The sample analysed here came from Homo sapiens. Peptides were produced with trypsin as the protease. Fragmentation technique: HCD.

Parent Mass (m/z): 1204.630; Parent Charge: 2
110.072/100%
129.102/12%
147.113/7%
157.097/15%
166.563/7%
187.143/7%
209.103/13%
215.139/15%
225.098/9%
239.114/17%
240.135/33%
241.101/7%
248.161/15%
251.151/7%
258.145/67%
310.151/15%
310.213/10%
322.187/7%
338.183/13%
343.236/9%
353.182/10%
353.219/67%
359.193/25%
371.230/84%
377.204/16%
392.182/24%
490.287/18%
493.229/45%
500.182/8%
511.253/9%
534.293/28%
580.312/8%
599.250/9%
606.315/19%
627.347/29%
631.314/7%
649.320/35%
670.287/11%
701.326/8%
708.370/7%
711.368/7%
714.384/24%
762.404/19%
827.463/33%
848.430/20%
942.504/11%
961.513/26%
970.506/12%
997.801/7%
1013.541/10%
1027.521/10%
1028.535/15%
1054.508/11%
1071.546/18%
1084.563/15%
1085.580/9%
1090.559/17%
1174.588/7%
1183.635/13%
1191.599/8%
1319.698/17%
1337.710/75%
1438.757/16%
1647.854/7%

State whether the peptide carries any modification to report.
Yes, this peptide carries carbamylation on the N-terminus.

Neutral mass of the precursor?
It comes to 2407.245 Da, via (m/z − 1.00728) × 2.

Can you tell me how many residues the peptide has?
It has 22 residues.

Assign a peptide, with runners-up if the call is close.
(carb)-LTLYDIAHTPGVAADLSHIETK - 99%

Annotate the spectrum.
{"110.072": "imm(H)", "371.230": "b(3)", "1337.710": "y(13)", "258.145": "b(2)", "353.219": "b(3)-H2O", "493.229": "int TLYD", "649.320": "b(5)", "240.135": "b(2)-H2O", "827.463": "y(7)", "627.347": "y(5)", "534.293": "b(4)", "359.193": "y(3)-H2O", "392.182": "int LYD", "714.384": "y(6)", "762.404": "b(6)", "490.287": "y(4)", "1071.546": "b(9)", "239.114": "int HT", "1319.698": "y(13)-H2O", "377.204": "y(3)", "1438.757": "y(14)", "157.097": "b(1)", "215.139": "int TL", "1084.563": "y(10)", "248.161": "y(2)", "310.151": "int AHT", "209.103": "int AH", "338.183": "int LSH", "1183.635": "y(11)", "970.506": "b(8)", "129.102": "a(1)", "942.504": "a(8)", "225.098": "int SH", "343.236": "a(3)", "511.253": "int PGVAAD", "631.314": "b(5)-H2O", "322.187": "int IAH", "187.143": "int TL-CO", "711.368": "y(14)-NH3^2", "147.113": "y(1)", "251.151": "int HI"}

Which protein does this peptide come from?
Malate dehydrogenase, mitochondrial (MDH2, P40926), residues 53 to 74.